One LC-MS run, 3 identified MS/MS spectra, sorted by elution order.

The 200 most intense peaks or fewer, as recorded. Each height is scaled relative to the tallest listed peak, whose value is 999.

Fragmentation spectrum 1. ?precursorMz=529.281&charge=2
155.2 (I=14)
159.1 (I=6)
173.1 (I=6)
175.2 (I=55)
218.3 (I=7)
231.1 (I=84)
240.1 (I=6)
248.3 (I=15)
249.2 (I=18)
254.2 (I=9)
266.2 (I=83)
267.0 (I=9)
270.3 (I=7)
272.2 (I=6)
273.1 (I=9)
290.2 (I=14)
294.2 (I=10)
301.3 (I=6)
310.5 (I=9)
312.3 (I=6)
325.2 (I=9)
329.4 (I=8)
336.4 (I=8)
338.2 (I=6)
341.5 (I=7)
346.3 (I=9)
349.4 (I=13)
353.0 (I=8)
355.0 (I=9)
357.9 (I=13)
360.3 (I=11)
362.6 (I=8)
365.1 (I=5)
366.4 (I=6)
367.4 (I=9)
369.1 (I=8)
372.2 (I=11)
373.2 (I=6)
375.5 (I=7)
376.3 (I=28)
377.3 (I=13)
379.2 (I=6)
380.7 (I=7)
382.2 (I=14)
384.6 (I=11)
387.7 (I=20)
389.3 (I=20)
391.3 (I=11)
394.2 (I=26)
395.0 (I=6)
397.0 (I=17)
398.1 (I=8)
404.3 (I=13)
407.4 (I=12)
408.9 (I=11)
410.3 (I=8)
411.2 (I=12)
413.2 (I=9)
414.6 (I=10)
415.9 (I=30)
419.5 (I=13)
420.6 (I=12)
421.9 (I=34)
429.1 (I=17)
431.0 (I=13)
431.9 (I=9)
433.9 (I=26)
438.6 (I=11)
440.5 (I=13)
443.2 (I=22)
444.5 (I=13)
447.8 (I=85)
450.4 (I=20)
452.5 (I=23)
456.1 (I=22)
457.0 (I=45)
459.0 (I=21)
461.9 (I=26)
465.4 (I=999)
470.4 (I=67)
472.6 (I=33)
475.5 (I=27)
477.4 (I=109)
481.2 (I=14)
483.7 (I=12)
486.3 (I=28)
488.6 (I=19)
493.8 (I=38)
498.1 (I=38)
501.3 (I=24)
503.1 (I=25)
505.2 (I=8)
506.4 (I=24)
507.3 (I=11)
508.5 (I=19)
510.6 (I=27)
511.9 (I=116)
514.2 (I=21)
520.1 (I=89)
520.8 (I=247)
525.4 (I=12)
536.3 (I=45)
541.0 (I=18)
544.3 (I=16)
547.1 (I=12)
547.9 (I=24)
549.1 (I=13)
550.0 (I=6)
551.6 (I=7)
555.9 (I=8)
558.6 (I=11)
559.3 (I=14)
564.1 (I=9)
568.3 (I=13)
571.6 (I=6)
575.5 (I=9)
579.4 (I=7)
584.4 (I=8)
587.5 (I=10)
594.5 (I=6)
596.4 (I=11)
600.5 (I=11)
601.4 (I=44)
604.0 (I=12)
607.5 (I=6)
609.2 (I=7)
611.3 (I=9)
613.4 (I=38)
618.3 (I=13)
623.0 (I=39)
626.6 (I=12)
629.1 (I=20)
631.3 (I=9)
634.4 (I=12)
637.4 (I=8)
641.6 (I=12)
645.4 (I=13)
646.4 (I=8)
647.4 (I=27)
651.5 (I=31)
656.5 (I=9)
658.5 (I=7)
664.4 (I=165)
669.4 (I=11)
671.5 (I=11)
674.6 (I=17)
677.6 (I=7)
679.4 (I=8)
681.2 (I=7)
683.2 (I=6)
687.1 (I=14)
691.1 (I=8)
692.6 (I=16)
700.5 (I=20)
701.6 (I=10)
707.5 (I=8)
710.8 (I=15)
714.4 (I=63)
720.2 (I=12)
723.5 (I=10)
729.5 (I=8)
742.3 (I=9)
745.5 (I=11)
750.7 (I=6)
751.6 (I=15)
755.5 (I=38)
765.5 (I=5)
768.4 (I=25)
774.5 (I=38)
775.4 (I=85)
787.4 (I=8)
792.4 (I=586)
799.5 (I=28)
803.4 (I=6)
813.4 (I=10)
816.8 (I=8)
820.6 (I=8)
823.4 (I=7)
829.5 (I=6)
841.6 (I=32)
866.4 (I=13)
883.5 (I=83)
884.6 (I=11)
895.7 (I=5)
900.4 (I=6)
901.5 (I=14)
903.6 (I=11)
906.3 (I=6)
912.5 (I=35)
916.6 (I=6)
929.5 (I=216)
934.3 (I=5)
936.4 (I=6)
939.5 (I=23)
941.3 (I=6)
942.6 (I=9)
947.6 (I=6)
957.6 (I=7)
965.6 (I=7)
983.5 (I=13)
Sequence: KHQQFVDR (0.99)
Mods: none
Calculated mass: 1056.5465 Da
Matched intensity: 46%
Assignments: 175.2 -> y(1); 266.2 -> b(2); 376.3 -> b(3)-H2O; 389.3 -> y(3); 394.2 -> b(3); 465.4 -> y(7)^2; 520.1 -> p-H2O^2; 536.3 -> y(4); 647.4 -> y(5)-NH3; 664.4 -> y(5); 768.4 -> b(6); 774.5 -> y(6)-H2O; 775.4 -> y(6)-NH3; 792.4 -> y(6); 883.5 -> b(7); 884.6 -> b(7) M+1; 912.5 -> y(7)-NH3; 929.5 -> y(7)

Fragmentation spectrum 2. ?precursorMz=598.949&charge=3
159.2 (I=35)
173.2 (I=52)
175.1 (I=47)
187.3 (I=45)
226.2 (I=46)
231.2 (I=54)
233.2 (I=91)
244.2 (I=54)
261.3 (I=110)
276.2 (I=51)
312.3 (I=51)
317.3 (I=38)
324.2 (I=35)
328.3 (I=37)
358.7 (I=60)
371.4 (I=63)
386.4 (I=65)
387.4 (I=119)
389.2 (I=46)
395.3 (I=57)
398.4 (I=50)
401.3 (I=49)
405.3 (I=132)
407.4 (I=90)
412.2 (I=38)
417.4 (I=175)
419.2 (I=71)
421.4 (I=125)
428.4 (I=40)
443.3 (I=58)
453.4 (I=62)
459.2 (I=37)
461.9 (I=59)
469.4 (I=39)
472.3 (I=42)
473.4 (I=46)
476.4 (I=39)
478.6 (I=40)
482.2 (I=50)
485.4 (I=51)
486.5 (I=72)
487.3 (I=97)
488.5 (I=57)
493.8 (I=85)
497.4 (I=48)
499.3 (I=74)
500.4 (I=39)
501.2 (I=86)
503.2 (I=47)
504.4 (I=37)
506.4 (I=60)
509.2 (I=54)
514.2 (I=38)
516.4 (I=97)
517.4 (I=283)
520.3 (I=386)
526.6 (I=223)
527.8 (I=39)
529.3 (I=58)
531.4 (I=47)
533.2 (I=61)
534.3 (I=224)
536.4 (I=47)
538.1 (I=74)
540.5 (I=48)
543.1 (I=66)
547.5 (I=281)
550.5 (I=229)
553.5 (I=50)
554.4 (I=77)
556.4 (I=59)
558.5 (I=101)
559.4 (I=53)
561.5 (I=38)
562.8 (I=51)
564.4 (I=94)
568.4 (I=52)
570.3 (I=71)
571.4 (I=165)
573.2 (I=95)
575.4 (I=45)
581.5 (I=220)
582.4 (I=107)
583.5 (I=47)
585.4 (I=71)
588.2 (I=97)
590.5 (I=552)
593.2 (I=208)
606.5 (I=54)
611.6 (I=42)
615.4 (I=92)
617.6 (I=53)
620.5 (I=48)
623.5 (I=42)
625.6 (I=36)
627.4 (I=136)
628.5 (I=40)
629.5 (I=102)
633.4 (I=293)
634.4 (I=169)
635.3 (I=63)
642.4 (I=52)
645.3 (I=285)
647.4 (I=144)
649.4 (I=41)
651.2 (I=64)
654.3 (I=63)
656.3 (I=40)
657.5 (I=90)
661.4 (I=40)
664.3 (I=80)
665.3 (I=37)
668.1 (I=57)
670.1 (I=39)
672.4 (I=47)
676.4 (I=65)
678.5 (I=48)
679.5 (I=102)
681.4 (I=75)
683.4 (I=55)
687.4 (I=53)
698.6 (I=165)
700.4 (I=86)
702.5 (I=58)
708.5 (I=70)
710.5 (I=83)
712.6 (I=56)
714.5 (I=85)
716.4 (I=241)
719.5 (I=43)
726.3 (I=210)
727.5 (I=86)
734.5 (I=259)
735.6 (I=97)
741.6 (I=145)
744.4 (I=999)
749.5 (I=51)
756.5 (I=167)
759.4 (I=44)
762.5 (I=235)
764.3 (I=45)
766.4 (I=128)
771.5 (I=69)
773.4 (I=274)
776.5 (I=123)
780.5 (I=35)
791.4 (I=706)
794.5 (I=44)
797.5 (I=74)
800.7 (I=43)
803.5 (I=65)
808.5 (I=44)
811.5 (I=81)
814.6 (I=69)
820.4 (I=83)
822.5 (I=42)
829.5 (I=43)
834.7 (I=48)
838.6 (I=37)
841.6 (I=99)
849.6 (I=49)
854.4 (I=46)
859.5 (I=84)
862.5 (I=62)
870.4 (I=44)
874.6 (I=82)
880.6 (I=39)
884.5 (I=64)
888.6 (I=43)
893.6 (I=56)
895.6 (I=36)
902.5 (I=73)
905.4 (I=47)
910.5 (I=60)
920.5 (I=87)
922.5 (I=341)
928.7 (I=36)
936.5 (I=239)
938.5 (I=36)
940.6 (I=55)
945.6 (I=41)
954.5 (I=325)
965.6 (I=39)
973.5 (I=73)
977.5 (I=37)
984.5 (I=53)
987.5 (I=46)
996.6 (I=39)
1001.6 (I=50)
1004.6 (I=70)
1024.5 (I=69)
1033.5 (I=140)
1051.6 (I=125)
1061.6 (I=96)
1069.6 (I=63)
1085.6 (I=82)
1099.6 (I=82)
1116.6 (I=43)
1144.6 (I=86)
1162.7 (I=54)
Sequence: DAYHTGVPYGTIDTER (0.99)
Mods: none
Calculated mass: 1793.8220 Da
Matched intensity: 30%
Assignments: 159.2 -> a(2); 405.3 -> y(3); 421.4 -> b(8)^2; 487.3 -> b(4); 493.8 -> b(9)-H2O^2; 520.3 -> y(4); 526.6 -> y(9)^2; 588.2 -> b(5); 593.2 -> p-H2O^3; 615.4 -> y(5)-H2O; 629.5 -> b(12)-H2O^2; 633.4 -> y(5); 645.3 -> b(6); 716.4 -> y(6)-H2O or a(7); 726.3 -> b(7)-H2O; 727.5 -> b(7)-H2O M+1; 734.5 -> y(6); 735.6 -> y(6) M+1; 744.4 -> b(7); 773.4 -> y(7)-H2O; 791.4 -> y(7); 954.5 -> y(8); 1004.6 -> b(9); 1051.6 -> y(9); 1061.6 -> b(10); 1144.6 -> b(11)-H2O

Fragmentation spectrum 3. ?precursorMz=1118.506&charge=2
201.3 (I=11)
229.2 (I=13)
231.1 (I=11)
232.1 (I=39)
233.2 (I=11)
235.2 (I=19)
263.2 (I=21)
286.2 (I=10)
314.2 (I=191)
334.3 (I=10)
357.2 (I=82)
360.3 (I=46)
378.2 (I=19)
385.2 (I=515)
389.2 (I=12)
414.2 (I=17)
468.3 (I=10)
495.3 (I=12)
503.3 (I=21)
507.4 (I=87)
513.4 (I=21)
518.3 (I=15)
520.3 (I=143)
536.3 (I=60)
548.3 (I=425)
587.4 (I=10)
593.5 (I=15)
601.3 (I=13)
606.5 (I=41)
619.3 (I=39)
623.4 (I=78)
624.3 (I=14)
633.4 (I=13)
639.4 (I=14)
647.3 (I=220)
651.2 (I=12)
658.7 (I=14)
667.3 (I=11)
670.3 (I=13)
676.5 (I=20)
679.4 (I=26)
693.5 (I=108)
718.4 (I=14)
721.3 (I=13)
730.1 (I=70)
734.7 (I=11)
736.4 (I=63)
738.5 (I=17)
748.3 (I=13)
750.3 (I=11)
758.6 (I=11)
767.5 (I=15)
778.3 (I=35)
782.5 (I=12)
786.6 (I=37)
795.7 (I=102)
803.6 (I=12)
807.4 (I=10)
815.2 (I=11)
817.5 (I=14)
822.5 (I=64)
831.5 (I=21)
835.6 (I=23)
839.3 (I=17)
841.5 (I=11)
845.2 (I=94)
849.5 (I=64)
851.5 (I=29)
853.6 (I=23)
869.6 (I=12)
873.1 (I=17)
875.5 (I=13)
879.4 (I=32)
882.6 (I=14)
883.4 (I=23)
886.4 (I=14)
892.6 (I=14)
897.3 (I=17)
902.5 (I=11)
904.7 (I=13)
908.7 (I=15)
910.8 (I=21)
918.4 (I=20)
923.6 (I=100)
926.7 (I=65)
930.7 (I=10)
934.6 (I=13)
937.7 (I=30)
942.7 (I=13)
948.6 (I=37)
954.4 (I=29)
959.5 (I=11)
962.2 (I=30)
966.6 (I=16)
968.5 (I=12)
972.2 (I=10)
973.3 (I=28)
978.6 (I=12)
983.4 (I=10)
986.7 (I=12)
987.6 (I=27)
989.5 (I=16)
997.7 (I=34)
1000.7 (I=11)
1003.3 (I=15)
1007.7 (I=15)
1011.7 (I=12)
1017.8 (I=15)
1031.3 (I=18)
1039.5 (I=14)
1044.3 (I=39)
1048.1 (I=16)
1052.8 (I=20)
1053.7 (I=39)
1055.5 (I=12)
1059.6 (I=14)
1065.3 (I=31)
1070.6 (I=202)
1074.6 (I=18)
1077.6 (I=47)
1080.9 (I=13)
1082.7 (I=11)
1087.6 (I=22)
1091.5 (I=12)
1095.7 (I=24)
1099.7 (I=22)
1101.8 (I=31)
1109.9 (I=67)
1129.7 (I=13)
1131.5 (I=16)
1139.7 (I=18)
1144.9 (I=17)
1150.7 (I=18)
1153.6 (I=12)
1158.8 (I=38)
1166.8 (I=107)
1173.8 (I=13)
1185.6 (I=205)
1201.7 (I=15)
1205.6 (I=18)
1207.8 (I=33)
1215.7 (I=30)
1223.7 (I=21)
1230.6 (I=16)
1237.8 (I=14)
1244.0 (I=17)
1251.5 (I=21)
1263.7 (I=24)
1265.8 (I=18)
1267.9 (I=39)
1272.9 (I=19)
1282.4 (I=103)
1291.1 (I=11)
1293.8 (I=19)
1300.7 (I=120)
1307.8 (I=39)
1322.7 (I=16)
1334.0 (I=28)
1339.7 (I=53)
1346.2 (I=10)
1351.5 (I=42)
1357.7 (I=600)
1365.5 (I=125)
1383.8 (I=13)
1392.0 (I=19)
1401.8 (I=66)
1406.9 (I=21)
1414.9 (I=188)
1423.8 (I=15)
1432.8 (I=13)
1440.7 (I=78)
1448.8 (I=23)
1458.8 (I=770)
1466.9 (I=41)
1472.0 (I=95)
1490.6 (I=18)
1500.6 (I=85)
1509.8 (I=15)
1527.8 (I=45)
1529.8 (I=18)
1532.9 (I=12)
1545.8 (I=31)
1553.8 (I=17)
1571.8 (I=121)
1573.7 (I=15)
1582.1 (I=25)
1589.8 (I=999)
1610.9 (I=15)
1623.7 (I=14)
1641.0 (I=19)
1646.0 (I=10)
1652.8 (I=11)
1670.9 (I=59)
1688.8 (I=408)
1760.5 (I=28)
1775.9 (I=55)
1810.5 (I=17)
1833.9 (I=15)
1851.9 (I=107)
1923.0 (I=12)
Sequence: (pyro)-QAMAYVMTGDDFTESVFKGR (0.99)
Mods: cyclisation to pyroglutamate on the N-terminus
Calculated mass: 2234.9976 Da
Matched intensity: 62%
Assignments: 232.1 -> y(2); 314.2 -> b(3); 357.2 -> a(4); 360.3 -> y(3); 385.2 -> b(4); 507.4 -> y(4); 520.3 -> a(5); 548.3 -> b(5); 606.5 -> y(5); 619.3 -> a(6); 647.3 -> b(6); 679.4 -> y(12)^2; 693.5 -> y(6); 730.1 -> y(13)^2; 778.3 -> b(7); 795.7 -> y(14)^2; 822.5 -> y(7); 845.2 -> y(15)^2; 851.5 -> a(8); 879.4 -> b(8); 923.6 -> y(8); 926.7 -> y(16)^2; 962.2 -> y(17)^2; 1053.7 -> y(9)-NH3; 1070.6 -> y(9); 1185.6 -> y(10); 1300.7 -> y(11); 1339.7 -> y(12)-H2O; 1357.7 -> y(12); 1440.7 -> y(13)-H2O; 1458.8 -> y(13); 1571.8 -> y(14)-H2O; 1589.8 -> y(14); 1670.9 -> y(15)-H2O; 1688.8 -> y(15); 1851.9 -> y(16)

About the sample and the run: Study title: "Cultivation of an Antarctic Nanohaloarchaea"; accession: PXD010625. The study cultivates the Antarctic nanohaloarchaeon Candidatus Nanohaloarchaeum antarcticus and shows it depends on the haloarchaeal host Halorubrum lacusprofundi. Proteomics of an enrichment co-culture rich in the nanohaloarchaeon assessed its metabolic pathways and the very large SPEARE protein. Protein from one culture was separated by gel electrophoresis into molecular-weight slices, and each slice was analysed. Cell pellet bead-beaten in RIPA buffer; proteins separated on 3-8% Tris-acetate gel, silver-stained, sliced by size range, reduced, alkylated, trypsin-digested in gel; nanoLC-MS/MS on Orbitrap Fusion Lumos. The sample: run type: fraction series; organism: Candidatus Nanohaloarchaeum antarcticus with Halorubrum lacusprofundi (enrichment co-culture); material: cells (whole cell protein extract); extract: SDS-PAGE gel slice, in-gel trypsin digest; fraction: gel slice 52-95 kDa. Proteolysis was carried out with trypsin. For these measurements the instrument was Orbitrap Fusion Lumos. The fragment scans are low resolution (about ±0.5 m/z).